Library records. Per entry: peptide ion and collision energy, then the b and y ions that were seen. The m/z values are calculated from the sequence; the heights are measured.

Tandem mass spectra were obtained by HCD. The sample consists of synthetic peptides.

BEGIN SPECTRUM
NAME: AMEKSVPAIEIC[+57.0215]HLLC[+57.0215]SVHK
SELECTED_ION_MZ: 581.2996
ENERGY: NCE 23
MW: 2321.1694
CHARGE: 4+
m/z (Th), relative abundance, annotation
147.113, 4, y1
203.085, 6, b2
284.172, 1, y2
332.127, 1, b3
372.191, 19, b7(2+)
372.197, 19, y6(2+)
385.192, 1, y9(3+)
407.710, 12, b8(2+)
422.886, 2, y10(3+)
460.222, 7, b4
464.252, 8, b9(2+)
465.901, 5, y11(3+)
470.272, 1, y4
497.269, 3, y8(2+)
503.595, 25, y12(3+)
528.773, 5, b10(2+)
547.254, 1, b5
559.625, 90, y14(3+)
577.284, 31, y9(2+)
630.303, 5, y5
633.826, 36, y10(2+)
646.323, 31, b6
647.319, 10, b17(3+)
698.347, 100, y11(2+)
707.371, 19, y18(3+)
733.860, 2, b13(2+)
743.387, 4, y6
751.051, 8, y19(3+)
754.889, 44, y12(2+)
790.402, 25, b14(2+)
790.408, 25, y13(2+)
814.413, 58, b8
838.934, 23, y14(2+)
927.497, 11, b9
1056.539, 2, b10
END SPECTRUM

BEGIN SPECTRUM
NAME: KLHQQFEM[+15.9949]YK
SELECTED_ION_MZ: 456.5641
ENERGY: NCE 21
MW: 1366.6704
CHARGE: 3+
m/z (Th), relative abundance, annotation
147.113, 9, y1
242.186, 5, b2
254.156, 30, b4(2+)
310.176, 36, y2
318.185, 41, b5(2+)
367.165, 15, y5(2+)
379.245, 80, b3
391.719, 35, b6(2+)
495.223, 55, y7(2+)
507.304, 14, b4
529.758, 15, b8(2+)
563.753, 40, y8(2+)
586.254, 65, y4
620.295, 100, y9(2+)
733.323, 98, y5
861.381, 21, y6
989.440, 6, y7
END SPECTRUM

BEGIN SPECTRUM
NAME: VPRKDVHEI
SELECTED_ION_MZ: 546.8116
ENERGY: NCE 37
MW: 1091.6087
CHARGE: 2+
m/z (Th), relative abundance, annotation
197.128, 17, b2
398.203, 12, y3
416.743, 100, b7(2+)
481.264, 36, b8(2+)
497.272, 17, y4
497.277, 17, y8(2+)
596.352, 75, b5
695.420, 15, b6
832.479, 17, b7
993.548, 10, y8
END SPECTRUM

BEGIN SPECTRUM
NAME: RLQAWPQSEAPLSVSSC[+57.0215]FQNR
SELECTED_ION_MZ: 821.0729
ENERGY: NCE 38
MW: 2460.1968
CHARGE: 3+
m/z (Th), relative abundance, annotation
175.119, 28, y1
289.162, 5, y2
398.251, 11, b3
417.220, 6, y3
469.288, 25, b4
564.289, 9, y4
655.367, 100, b5
724.320, 12, y5
811.352, 23, y6
880.479, 13, b7
898.384, 57, y7
967.511, 7, b8
997.452, 18, y8
1084.484, 48, y9
1096.553, 45, b9
1167.591, 29, b10
1197.568, 12, y10
1294.621, 38, y11
1365.658, 9, y12
END SPECTRUM

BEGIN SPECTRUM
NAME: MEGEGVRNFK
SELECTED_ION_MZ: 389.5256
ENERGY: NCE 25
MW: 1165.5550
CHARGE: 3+
m/z (Th), relative abundance, annotation
147.113, 21, y1
261.090, 9, b2
294.181, 3, y2
318.112, 1, b3
332.200, 1, y5(2+)
360.711, 13, y6(2+)
408.224, 1, y3
425.233, 5, y7(2+)
453.743, 100, y8(2+)
518.265, 100, y9(2+)
564.325, 5, y4
663.394, 1, y5
720.415, 11, y6
849.458, 2, y7
873.388, 1, b8
906.479, 1, y8
END SPECTRUM

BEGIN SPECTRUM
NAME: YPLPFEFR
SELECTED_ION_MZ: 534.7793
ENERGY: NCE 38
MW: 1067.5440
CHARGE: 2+
m/z (Th), relative abundance, annotation
175.119, 10, y1
261.123, 22, b2
322.187, 19, y2
348.179, 23, y5(2+)
451.230, 3, y3
471.260, 2, b4
598.298, 13, y4
695.351, 100, y5
808.435, 23, y6
905.488, 13, y7
END SPECTRUM

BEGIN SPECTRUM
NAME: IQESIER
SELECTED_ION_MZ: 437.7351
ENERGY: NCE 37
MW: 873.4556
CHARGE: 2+
m/z (Th), relative abundance, annotation
175.119, 57, y1
242.150, 14, b2
252.642, 2, y4(2+)
304.162, 25, y2
371.193, 1, b3
417.246, 12, y3
458.225, 1, b4
504.278, 64, y4
633.320, 100, y5
761.379, 50, y6
END SPECTRUM

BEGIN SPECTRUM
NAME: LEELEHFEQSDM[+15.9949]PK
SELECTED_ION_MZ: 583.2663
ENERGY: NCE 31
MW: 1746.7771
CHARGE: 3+
m/z (Th), relative abundance, annotation
147.113, 14, y1
243.134, 54, b2
244.166, 34, y2
372.177, 12, b3
391.201, 9, y3
506.228, 5, y4
593.260, 7, y5
632.269, 22, y10(2+)
688.811, 25, y11(2+)
721.319, 36, y6
751.362, 7, b6
753.332, 100, y12(2+)
817.854, 64, y13(2+)
850.361, 22, y7
997.430, 22, y8
END SPECTRUM

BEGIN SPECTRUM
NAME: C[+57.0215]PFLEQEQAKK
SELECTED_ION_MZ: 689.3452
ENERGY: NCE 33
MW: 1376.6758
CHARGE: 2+
m/z (Th), relative abundance, annotation
147.113, 38, y1
258.091, 18, b2
275.208, 24, y2
346.245, 16, y3
405.159, 100, b3
430.727, 5, y7(2+)
474.303, 12, y4
487.269, 8, y8(2+)
518.243, 27, b4
560.803, 20, y9(2+)
603.346, 14, y5
609.330, 60, y10(2+)
647.286, 15, b5
731.405, 30, y6
775.344, 10, b6
860.447, 86, y7
904.387, 5, b7
973.531, 65, y8
1032.446, 6, b8
1103.483, 8, b9
1120.600, 44, y9
1217.652, 11, y10
END SPECTRUM

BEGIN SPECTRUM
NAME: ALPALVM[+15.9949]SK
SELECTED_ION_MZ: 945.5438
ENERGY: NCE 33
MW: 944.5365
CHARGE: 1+
m/z (Th), relative abundance, annotation
147.113, 4, y1
185.128, 4, b2
234.145, 10, y2
282.181, 86, b3
353.218, 66, b4
381.180, 71, y3
466.302, 67, b5
480.249, 47, y4
565.371, 40, b6
593.333, 25, y5
664.370, 4, y6
712.406, 10, b7
761.423, 100, y7
799.438, 3, b8
874.507, 3, y8
END SPECTRUM

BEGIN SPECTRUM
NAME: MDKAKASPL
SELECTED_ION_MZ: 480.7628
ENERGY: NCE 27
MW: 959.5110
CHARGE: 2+
m/z (Th), relative abundance, annotation
132.102, 2, y1
229.155, 100, y2
247.075, 23, b2
316.187, 13, y3
357.729, 48, y7(2+)
375.170, 5, b3
387.224, 2, y4
415.243, 38, y8(2+)
446.207, 11, b4
515.319, 16, y5
574.302, 7, b5
586.356, 43, y6
645.339, 10, b6
714.451, 35, y7
732.371, 48, b7
829.478, 43, y8
END SPECTRUM

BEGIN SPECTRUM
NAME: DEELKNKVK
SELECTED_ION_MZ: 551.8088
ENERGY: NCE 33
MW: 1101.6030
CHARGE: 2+
m/z (Th), relative abundance, annotation
147.113, 85, y1
245.077, 100, b2
246.181, 5, y2
429.774, 27, y7(2+)
494.295, 18, y8(2+)
857.436, 5, b7
858.541, 50, y7
END SPECTRUM

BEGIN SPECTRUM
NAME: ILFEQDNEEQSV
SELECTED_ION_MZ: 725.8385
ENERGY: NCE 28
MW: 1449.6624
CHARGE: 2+
m/z (Th), relative abundance, annotation
118.086, 26, y1
205.118, 100, y2
227.175, 55, b2
374.244, 15, b3
503.286, 17, b4
631.345, 12, b5
746.372, 16, b6
860.415, 8, b7
989.457, 32, b8
1118.500, 32, b9
1246.559, 10, b10
END SPECTRUM

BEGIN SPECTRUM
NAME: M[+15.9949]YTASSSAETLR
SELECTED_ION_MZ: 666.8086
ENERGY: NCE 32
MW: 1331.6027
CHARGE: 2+
m/z (Th), relative abundance, annotation
175.119, 15, y1
288.203, 3, y2
311.106, 75, b2
389.251, 14, y3
412.154, 24, b3
483.191, 3, b4
518.293, 8, y4
589.330, 10, y5
676.362, 22, y6
763.394, 39, y7
850.427, 84, y8
921.464, 90, y9
1022.511, 100, y10
1185.575, 14, y11
END SPECTRUM